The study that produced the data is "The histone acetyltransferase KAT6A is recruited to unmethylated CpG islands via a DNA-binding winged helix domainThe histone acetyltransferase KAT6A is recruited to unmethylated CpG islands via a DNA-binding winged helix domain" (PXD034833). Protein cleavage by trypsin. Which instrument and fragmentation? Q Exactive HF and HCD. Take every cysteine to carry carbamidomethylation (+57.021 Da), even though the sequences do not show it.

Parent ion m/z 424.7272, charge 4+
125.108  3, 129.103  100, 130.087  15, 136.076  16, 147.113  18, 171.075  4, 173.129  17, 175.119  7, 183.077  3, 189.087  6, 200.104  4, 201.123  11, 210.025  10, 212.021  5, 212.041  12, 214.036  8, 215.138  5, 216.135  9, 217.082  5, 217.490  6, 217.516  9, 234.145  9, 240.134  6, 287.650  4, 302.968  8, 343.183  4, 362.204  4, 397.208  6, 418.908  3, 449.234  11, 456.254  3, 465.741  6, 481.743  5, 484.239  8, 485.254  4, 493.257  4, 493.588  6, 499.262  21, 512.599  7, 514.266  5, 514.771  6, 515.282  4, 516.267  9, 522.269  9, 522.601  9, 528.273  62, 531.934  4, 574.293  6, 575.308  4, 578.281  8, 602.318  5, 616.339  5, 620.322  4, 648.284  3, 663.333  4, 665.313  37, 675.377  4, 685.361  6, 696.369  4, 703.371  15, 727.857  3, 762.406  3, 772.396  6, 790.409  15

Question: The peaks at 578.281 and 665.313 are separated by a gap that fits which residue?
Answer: The distance between the peaks is 87.032, which fits the residue mass of serine (S), 87.032.

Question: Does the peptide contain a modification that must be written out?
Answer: No modification to report.

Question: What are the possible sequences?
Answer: LSSLRASTSKSESSQK, 0.98

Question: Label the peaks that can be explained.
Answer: {"129.103": "y1-H2O", "130.087": "y1-NH3", "147.113": "y1", "173.129": "a2", "201.123": "b2", "362.204": "y3", "397.208": "y7++", "449.234": "y4", "499.262": "y14+++", "528.273": "y15+++", "578.281": "y5", "648.284": "y6-NH3", "665.313": "y6", "696.369": "y13-NH3++"}